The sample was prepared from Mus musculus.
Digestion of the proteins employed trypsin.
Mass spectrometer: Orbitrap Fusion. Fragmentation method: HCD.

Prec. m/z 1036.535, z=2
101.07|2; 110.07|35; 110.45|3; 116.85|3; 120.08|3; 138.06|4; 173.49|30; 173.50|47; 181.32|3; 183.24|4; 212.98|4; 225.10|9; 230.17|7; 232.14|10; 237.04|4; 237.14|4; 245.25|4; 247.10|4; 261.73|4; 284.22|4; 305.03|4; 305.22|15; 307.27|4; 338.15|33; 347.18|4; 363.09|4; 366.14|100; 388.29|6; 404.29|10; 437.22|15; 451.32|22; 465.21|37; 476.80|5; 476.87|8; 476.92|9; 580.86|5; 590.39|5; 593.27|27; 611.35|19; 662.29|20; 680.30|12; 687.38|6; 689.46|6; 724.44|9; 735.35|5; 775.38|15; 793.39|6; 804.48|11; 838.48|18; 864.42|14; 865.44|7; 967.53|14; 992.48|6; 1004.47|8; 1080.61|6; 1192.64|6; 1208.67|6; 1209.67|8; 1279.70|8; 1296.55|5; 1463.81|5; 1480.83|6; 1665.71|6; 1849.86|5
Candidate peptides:
#1 [Acetyl]-ADHVQSLAQLENLC[Carbamidomethyl]K[TMTpro] 90%
Modifications: acetylation on the N-terminus, carbamidomethylation on C14 and a TMTpro tag on K15 | Molecular formula: C82[13C]7H147N23[15N]2O29S | Matched intensity: 61% | Protein match: Exportin-7 (Xpo7, Q9EPK7) | Position in protein: 2-16 | Measured neutral mass: 2071.055 Da | Residues the ladder does not order: A1-H3
Peaks accounted for: 451.32 is y_1; 611.35 is y_2; 724.44 is y_3; 838.48 is y_4; 967.53 is y_5; 1080.61 is y_6; 1208.67 is y_7; 1279.70 is y_8; 366.14 is b_3; 465.21 is b_4; 593.27 is b_5; 680.30 is b_6; 793.39 is b_7; 864.42 is b_8; 992.48 is b_9; 662.29 is b_6-H2O; 775.38 is b_7-H2O; 338.15 is a_3; 437.22 is a_4; 237.14 is internal HV; 101.07 is immonium Q; 110.07 is immonium H; 305.22 is tag ion; 1209.67 is y_7 M+1